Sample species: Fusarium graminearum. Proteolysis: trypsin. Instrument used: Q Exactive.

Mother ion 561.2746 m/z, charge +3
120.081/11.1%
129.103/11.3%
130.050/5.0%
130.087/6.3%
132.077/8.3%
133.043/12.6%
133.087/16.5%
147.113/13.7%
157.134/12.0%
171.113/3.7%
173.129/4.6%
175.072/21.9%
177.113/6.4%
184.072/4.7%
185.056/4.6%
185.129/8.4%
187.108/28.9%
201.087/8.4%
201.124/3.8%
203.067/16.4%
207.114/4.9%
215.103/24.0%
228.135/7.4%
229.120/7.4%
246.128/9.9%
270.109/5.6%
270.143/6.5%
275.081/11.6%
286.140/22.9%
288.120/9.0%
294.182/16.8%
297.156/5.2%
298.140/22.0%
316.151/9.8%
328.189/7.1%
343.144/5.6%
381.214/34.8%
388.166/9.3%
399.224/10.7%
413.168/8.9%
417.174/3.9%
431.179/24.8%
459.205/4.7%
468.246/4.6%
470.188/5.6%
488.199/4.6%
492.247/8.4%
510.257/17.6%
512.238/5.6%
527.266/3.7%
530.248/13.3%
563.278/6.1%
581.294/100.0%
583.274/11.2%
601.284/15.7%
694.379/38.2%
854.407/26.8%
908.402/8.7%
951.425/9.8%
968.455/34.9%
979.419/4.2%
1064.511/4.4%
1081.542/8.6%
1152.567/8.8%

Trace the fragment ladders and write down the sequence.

The 3+ precursor ion, m/z 561.2746, has neutral mass 1680.802 Da.

y ions read from the C-terminal end; the starting point is water plus a proton (19.018):
y1 147.113: +128.095 = K
y2 294.182: +147.069 = F
y3 381.214: +87.032 = S
y4 510.257: +129.043 = E
y5 581.294: +71.037 = A
y6 694.379: +113.085 = L/I
y7 854.407: +160.028 = C(+57.02)
y8 968.455: +114.048 = N
y9 1081.542: +113.087 = L/I
y10 1152.567: +71.025 = A
From the last y ion up to MH+: 529.24 = an unassigned stretch

b ions: N-terminus first, starting mass one proton (1.007):
b2 203.067: +202.060 = tentatively A + M, or D + S, order unknown
b3 316.151: +113.084 = L/I
b4 431.179: +115.028 = D
b5 530.248: +99.069 = V
b6 601.284: +71.036 = A

Combined: [gap 202.060]LDVALNC[Carbamidomethyl]LAESFK. These steps give only the mass of each gap. Mass does not tell L from I, so L stands for either.

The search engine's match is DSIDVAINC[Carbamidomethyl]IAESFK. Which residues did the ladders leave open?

202.060: DS, 202.059 by calculation
Peptide mass: 1680.803 Da (calculated).

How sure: confident
Fragment ions: 120.081 -> imm(F), 129.103 -> y1-H2O, 130.087 -> y1-NH3, 133.043 -> imm(C(cam)), 147.113 -> y1, 157.134 -> internal-AI-CO, 171.113 -> internal-VA, 173.129 -> internal-SI-CO, 175.072 -> a2, 185.056 -> b2-H2O, 185.129 -> internal-AI, 187.108 -> internal-DV-CO, 201.087 -> internal-AE, 201.124 -> internal-SI, 203.067 -> b2, 215.103 -> internal-DV, 228.135 -> internal-IN, 229.120 -> internal-ID, 270.109 -> internal-AES-H2O, 275.081 -> internal-NC[Carbamidomethyl], 286.140 -> internal-DVA, 288.120 -> internal-AES, 294.182 -> y2, 298.140 -> b3-H2O, 316.151 -> b3, 328.189 -> internal-IDV, 381.214 -> y3, 388.166 -> internal-INC[Carbamidomethyl], 399.224 -> internal-IDVA, 413.168 -> b4-H2O, 431.179 -> b4, 459.205 -> internal-AINC[Carbamidomethyl], 492.247 -> y4-H2O, 510.257 -> y4, 512.238 -> b5-H2O, 530.248 -> b5, 563.278 -> y5-H2O, 581.294 -> y5, 583.274 -> b6-H2O, 601.284 -> b6, 694.379 -> y6, 854.407 -> y7, 951.425 -> y8-NH3, 968.455 -> y8, 1064.511 -> y9-NH3, 1081.542 -> y9, 1152.567 -> y10